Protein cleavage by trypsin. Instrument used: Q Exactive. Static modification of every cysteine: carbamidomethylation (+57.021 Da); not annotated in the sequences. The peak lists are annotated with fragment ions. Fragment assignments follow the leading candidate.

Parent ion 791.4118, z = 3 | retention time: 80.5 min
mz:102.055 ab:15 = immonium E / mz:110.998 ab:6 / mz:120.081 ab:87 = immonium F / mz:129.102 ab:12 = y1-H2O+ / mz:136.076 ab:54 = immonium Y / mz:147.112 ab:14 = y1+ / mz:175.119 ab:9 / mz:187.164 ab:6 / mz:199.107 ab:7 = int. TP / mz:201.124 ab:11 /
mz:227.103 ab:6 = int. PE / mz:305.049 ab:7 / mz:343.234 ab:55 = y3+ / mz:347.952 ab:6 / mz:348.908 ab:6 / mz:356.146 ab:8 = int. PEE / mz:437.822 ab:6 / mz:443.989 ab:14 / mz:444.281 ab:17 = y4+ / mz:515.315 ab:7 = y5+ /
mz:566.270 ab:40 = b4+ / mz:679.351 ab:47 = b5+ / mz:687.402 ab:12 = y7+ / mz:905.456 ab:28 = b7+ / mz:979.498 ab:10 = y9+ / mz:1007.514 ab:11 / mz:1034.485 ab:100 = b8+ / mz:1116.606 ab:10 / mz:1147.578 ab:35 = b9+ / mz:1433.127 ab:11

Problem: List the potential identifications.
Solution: RFFDLPEEIFVEYTAATPVK (secure, 99%)